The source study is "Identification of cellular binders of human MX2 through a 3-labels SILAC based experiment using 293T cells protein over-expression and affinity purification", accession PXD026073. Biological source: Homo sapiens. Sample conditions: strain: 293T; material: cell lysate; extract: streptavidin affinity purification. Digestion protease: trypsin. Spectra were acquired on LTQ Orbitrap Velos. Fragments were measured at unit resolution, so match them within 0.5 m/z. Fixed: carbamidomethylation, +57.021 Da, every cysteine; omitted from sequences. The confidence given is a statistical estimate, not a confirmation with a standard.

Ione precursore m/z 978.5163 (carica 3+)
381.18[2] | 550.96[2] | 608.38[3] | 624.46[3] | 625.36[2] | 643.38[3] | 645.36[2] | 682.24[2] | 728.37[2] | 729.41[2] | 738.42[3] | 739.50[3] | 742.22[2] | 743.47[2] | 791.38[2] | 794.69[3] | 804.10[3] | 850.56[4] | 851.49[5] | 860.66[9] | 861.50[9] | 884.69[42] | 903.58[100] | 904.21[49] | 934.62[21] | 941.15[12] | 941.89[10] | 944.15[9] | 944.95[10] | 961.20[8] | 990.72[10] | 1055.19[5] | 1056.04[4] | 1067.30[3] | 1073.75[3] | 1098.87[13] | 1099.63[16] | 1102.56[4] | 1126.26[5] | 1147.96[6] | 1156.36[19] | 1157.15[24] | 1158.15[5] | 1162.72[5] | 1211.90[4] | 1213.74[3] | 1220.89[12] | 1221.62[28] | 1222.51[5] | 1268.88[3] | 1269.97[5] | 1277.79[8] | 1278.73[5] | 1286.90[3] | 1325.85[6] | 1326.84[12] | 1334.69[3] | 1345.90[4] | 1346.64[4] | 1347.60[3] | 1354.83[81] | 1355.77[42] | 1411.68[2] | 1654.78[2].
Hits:
1. IIGPLEDSELFNQDDFHLLENIILK(+8) [90%]
Modifications: a heavy SILAC label on K25; Precursor mass error: -1.5 ppm; Bonds covered: 12 of 24; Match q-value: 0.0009; Protein: UDP-glucose:glycoprotein glucosyltransferase 1 (UGGT1, Q9NYU2); Taxon: Homo sapiens; Observed mass: 2932.527 Da; Stretches of unproven order: P4-E6, L10-F11, N12-Q13, F16-L18, L19-E20, N21-K25
Annotated peaks:
381.18[2] unassigned | 550.96[2] unassigned | 608.38[3] y5+ | 624.46[3] y10++ | 625.36[2] unassigned | 643.38[3] unassigned | 645.36[2] unassigned | 682.24[2] unassigned | 728.37[2] unassigned | 729.41[2] unassigned | 738.42[3] b7+ | 739.50[3] y12++ | 742.22[2] unassigned | 743.47[2] unassigned | 791.38[2] unassigned | 794.69[3] unassigned | 804.10[3] unassigned | 850.56[4] y7+ | 851.49[5] y14-H2O++ | 860.66[9] y14++ | 861.50[9] unassigned | 884.69[42] unassigned | 903.58[100] y23+++ | 904.21[49] unassigned | 934.62[21] unassigned | 941.15[12] y24+++ | 941.89[10] unassigned | 944.15[9] unassigned | 944.95[10] unassigned | 961.20[8] unassigned | 990.72[10] y16++ | 1055.19[5] y17++ | 1056.04[4] unassigned | 1067.30[3] unassigned | 1073.75[3] unassigned | 1098.87[13] y18++ or b19++ | 1099.63[16] unassigned | 1102.56[4] unassigned | 1126.26[5] unassigned | 1147.96[6] unassigned | 1156.36[19] y19++ | 1157.15[24] unassigned | 1158.15[5] unassigned | 1162.72[5] unassigned | 1211.90[4] unassigned | 1213.74[3] unassigned | 1220.89[12] y20++ or b21++ | 1221.62[28] unassigned | 1222.51[5] unassigned | 1268.88[3] unassigned | 1269.97[5] unassigned | 1277.79[8] unassigned | 1278.73[5] unassigned | 1286.90[3] unassigned | 1325.85[6] y22++ | 1326.84[12] unassigned | 1334.69[3] unassigned | 1345.90[4] unassigned | 1346.64[4] unassigned | 1347.60[3] unassigned | 1354.83[81] unassigned | 1355.77[42] unassigned | 1411.68[2] unassigned | 1654.78[2] unassigned.